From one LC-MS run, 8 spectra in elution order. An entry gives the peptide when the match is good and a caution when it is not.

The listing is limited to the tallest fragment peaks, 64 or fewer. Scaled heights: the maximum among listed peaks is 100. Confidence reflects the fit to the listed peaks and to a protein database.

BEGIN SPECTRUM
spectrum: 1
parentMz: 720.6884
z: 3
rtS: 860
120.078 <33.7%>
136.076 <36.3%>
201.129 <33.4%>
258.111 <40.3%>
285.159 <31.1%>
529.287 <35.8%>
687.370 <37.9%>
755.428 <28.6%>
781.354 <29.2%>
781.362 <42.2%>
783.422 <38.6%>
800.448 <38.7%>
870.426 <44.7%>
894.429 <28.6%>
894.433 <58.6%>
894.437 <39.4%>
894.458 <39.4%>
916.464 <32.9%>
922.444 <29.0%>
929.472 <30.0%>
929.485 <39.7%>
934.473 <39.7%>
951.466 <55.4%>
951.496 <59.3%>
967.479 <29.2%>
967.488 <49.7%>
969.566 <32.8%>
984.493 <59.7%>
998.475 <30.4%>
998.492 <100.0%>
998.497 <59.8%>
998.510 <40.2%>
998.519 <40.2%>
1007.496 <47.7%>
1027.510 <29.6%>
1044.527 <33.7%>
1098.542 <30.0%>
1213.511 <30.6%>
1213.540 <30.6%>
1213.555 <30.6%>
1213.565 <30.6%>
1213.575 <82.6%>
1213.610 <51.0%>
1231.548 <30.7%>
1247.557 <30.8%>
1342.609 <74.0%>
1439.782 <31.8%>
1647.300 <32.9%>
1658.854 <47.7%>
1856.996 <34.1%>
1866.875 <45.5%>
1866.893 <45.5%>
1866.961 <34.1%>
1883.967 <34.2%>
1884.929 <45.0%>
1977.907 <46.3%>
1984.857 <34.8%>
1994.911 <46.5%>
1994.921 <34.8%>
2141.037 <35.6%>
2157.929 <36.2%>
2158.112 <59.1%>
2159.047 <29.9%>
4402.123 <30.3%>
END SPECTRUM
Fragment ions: y5 687.370, y6 800.448, y7 929.485, y8 1044.527, y16^2 967.479, b11 1231.548, b17^2 1007.496, y2-NH3 258.111, y6-NH3 783.422, y8-NH3 1027.510, y14-NH3 1658.854, y15-NH3^2 894.437, b7-H2O 781.354, b8-H2O 894.433, b9-H2O 951.466, b10-H2O 1098.542, b11-H2O 1213.555, b12-H2O 1342.609, b15-H2O^2 870.426, b16-H2O^2 934.473, b17-H2O^2 998.475, imm(F) 120.078
Possible identities:
1) EPEETRGLGFDEIRQQQQ (90%)
Elemental formula: C90H142N28O34; Calculated monoisotopic mass: 2159.0243 Da; Backbone bonds with an ion: 6 of 17; Organism: Homo sapiens

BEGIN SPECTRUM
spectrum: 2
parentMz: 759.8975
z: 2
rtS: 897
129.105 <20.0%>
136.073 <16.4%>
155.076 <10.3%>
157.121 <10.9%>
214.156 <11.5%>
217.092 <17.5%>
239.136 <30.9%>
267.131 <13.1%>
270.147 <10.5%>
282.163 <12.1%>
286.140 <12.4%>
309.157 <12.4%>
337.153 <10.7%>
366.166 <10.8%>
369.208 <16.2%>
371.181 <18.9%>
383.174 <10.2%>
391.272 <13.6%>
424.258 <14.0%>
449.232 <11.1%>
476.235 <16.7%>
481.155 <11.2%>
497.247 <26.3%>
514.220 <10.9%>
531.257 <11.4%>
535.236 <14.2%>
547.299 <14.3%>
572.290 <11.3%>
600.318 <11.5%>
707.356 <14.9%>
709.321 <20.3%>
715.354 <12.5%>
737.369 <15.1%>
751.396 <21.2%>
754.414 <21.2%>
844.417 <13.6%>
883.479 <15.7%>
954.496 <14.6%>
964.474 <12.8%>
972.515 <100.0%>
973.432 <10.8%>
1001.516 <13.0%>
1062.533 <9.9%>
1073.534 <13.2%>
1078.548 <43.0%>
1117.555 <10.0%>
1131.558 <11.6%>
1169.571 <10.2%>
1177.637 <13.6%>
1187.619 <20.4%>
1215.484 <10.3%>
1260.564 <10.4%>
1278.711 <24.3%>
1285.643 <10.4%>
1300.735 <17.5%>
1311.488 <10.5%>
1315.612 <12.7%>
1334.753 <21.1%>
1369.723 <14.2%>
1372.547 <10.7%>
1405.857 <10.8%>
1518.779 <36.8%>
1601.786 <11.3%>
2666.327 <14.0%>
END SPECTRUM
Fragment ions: y4 476.235, y9 972.515, y10 1073.534, y11 1187.619, b5 547.299, b12 1300.735, b13^2 715.354, y9-H2O 954.496, y11-H2O 1169.571, p-NH3^2 751.396, int. PTA 270.147
Possible identities:
1) IAFNTPTAVQKEEA (90%)
Elemental formula: C67H107N17O23; Calculated monoisotopic mass: 1517.7726 Da; Backbone bonds with an ion: 6 of 13; Organism: Homo sapiens

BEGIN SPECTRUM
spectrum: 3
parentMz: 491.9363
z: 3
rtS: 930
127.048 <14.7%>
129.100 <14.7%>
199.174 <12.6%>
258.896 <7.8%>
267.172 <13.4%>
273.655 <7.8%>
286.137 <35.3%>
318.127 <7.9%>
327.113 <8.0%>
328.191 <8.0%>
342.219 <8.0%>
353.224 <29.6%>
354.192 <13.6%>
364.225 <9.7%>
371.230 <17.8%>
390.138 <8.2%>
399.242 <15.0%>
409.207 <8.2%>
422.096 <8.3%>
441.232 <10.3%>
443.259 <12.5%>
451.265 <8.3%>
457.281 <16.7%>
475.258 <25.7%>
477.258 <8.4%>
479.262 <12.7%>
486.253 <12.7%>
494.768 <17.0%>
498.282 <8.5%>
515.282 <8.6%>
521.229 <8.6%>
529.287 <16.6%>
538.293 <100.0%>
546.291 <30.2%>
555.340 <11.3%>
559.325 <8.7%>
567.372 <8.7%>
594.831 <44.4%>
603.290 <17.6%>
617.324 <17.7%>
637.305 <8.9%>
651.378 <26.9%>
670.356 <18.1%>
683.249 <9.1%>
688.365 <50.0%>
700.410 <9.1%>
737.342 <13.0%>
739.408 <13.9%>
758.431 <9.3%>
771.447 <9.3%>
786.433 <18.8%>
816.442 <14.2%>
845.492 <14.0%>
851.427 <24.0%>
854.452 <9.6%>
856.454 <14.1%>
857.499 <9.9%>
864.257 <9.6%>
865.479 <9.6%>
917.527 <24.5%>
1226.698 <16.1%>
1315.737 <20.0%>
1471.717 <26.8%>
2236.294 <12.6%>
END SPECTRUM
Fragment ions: y5 475.258, y6 546.291, y6^2 273.655, y7 617.324, y8 688.365, y9 816.442, y10 917.527, y11^2 494.768, y12^2 538.293, y13^2 594.831, y14^2 651.378, b3 286.137, b5 486.253, b8 786.433, b9 857.499, y8-H2O 670.356, y12-H2O^2 529.287, int. KAAA 342.219
Possible identities:
1) GDLISATKAAAGKVGD (99%)
Elemental formula: C62H108N18O23; Calculated monoisotopic mass: 1472.7835 Da; Backbone bonds with an ion: 10 of 15; Organism: Homo sapiens

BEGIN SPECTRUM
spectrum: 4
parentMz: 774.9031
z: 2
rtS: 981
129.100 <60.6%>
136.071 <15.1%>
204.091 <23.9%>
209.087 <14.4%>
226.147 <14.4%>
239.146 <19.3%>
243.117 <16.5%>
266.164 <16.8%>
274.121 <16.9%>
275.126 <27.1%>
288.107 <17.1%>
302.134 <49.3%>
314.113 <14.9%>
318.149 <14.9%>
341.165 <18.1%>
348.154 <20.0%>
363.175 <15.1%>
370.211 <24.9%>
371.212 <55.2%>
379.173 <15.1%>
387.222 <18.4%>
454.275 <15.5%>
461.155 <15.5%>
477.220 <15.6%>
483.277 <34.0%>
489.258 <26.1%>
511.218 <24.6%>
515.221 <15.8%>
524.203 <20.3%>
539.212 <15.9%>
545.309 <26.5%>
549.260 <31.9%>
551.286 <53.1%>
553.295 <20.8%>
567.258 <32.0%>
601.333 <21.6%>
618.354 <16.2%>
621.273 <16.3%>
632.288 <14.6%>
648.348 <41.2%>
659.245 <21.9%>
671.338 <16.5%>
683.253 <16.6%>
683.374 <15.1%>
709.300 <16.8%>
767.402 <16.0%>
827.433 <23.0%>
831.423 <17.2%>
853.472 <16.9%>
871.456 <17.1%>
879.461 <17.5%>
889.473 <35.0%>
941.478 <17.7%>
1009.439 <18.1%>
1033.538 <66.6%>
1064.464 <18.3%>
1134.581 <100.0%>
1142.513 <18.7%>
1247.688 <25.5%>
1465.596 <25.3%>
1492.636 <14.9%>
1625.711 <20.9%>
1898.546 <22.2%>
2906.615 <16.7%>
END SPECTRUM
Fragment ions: y5 549.260, y6 648.348, y8 889.473, y10 1033.538, y11 1134.581, y12 1247.688, b3 302.134, y8-H2O 871.456
Possible identities:
1) SDVITGSIQVSSREA (90%)
Elemental formula: C63H109N19O26; Calculated monoisotopic mass: 1547.7791 Da; Backbone bonds with an ion: 6 of 14; Organism: Homo sapiens

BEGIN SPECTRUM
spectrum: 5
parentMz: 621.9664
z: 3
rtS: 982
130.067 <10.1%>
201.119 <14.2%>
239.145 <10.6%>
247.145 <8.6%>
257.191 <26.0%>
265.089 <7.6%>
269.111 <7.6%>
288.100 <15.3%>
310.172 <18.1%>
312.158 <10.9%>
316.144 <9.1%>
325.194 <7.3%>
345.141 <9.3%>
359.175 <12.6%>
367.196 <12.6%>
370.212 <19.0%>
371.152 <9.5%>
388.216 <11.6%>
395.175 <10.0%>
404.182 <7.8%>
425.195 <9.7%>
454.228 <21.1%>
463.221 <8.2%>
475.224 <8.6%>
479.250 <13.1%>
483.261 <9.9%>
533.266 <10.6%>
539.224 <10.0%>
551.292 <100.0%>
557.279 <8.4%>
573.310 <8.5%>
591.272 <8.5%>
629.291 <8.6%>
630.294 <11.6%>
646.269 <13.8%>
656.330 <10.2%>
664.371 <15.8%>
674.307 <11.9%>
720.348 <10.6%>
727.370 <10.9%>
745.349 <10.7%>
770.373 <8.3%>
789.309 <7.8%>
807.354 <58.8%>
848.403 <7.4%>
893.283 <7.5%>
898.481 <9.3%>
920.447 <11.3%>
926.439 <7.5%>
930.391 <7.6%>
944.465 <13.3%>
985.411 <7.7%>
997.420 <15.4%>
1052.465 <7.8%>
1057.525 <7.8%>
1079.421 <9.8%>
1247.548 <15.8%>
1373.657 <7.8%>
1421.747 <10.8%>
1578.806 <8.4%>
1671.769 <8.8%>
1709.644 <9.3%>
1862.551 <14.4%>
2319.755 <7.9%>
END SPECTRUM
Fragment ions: y4 463.221, y5 591.272, y6 720.348, y7 807.354, y7^2 404.182, y8 920.447, b3 359.175, b6 674.307, b7 745.349, b9 944.465, b10 1057.525, y7-H2O 789.309, y7-H2O^2 395.175, b6-H2O 656.330, b7-H2O 727.370, b9-H2O 926.439, int. SEQ 345.141
Possible identities:
1) WTAVDTAAQISEQKSND (90%)
Elemental formula: C78H122N22O31; Calculated monoisotopic mass: 1862.8646 Da; Backbone bonds with an ion: 8 of 16; Organism: Homo sapiens

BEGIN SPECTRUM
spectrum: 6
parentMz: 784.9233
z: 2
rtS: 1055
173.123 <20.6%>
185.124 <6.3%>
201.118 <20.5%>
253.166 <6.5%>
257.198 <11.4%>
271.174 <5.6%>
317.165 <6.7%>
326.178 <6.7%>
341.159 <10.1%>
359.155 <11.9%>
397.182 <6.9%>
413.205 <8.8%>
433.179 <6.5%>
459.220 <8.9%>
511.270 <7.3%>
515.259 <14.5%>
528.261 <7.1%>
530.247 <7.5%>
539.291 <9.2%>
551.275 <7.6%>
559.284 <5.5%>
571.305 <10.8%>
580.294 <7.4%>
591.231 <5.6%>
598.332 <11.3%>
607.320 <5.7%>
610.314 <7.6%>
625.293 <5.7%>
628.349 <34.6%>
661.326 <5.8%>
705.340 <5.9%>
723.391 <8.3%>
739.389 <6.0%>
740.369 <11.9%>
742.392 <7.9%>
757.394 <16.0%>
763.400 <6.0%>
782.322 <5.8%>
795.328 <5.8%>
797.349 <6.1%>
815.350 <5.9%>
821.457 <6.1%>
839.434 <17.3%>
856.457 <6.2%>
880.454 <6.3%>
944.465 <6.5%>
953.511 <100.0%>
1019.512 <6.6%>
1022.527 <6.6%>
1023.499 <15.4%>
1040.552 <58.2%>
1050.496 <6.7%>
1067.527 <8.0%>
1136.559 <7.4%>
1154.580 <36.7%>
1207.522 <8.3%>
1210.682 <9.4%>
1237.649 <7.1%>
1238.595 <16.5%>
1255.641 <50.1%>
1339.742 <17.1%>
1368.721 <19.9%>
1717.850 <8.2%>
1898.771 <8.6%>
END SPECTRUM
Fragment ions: y3 359.155, y4 515.259, y5 628.349, y6 757.394, y7 856.457, y8 953.511, y9 1040.552, y10 1154.580, y11 1255.641, y12 1368.721, b2 201.118, b11 1210.682, b12 1339.742, y3-H2O 341.159, y5-H2O 610.314, y6-H2O 739.389, y6-NH3 740.369, y7-NH3 839.434, y9-H2O 1022.527, y9-NH3 1023.499, y10-H2O 1136.559, y11-H2O 1237.649, y11-NH3 1238.595, b6-H2O 598.332, a2 173.123, int. PVE 326.178, int. SPVE 413.205
Possible identities:
1) TVLTNSPVELREPN (99%)
Elemental formula: C67H113N19O24; Calculated monoisotopic mass: 1567.8206 Da; Backbone bonds with an ion: 11 of 13; Organism: Homo sapiens

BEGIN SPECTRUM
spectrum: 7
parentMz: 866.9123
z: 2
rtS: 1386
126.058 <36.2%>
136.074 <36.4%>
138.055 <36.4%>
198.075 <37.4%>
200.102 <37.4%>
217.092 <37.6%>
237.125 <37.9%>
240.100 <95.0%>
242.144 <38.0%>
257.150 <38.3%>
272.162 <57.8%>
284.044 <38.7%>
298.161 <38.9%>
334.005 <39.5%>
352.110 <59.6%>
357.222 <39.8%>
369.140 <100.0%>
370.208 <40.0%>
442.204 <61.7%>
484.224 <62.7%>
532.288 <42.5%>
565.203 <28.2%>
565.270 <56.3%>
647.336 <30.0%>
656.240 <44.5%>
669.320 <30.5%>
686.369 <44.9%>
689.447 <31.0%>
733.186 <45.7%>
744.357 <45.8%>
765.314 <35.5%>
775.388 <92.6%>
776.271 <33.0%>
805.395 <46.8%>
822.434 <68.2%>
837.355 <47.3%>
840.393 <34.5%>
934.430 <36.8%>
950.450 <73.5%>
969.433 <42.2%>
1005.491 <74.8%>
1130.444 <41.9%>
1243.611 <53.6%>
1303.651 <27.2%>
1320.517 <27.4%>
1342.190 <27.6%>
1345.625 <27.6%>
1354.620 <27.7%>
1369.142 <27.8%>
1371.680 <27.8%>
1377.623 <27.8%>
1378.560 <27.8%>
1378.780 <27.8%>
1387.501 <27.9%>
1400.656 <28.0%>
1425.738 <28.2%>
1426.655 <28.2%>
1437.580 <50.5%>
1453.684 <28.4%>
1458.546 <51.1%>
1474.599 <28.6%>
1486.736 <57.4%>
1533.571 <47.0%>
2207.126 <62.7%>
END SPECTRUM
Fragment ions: y7 822.434, y8 950.450, b2 240.100, b3 369.140, b11 1243.611, b12 1371.680, b13 1486.736, y7-NH3 805.395, b3-NH3 352.110, b5-H2O 565.270, b7-H2O 765.314, b12-NH3 1354.620
Possible identities:
1) (-17.03)-QQELTEAQKGFQDVE (90%)
Elemental formula: C74H113N19O29; Calculated monoisotopic mass: 1731.7952 Da; Backbone bonds with an ion: 7 of 14; Organism: Homo sapiens

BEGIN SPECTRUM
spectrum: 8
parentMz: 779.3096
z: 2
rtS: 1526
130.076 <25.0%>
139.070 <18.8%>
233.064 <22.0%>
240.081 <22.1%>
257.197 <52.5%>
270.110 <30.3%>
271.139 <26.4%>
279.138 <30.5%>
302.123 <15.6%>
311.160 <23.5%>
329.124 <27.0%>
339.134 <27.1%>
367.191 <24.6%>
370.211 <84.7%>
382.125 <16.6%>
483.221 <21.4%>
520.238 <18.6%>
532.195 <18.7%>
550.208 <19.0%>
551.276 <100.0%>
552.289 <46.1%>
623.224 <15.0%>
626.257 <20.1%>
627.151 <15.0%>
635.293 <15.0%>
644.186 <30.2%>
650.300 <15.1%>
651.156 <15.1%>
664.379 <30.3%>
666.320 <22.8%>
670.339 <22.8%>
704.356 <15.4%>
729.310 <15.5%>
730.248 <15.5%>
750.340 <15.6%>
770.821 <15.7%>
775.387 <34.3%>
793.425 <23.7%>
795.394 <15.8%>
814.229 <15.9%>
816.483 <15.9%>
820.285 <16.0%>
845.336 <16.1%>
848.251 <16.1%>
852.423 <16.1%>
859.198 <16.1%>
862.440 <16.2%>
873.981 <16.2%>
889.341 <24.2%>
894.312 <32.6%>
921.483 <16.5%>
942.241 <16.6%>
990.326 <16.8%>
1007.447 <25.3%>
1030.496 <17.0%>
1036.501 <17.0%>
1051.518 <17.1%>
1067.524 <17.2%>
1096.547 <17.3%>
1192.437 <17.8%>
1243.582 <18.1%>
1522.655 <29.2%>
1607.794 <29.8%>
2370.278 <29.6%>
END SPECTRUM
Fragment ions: y5 551.276, p-NH3^2 770.821, y5 iso1 552.289
Possible identities:
1) DDGGSEDCVEIFTNG (60%)
2) anything else (40%)

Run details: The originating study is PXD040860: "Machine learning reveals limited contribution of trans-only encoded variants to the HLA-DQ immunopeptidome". The sample analysed here came from Homo sapiens. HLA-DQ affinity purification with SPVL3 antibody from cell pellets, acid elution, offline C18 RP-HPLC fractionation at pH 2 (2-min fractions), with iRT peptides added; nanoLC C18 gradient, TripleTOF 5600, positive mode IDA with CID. Sample details: run type: fraction series; strain: IHW09013; material: HLA-homozygous B lymphoblastoid cells; medium: RPMI with 15% fetal bovine serum and sodium pyruvate; extract: HLA-DQ-bound peptides (SPVL3 antibody affinity eluate); fraction: RP-HPLC fraction 19. Was there a digestion step? No, the peptides were measured without protease treatment. Mass spectrometer: TripleTOF 5600.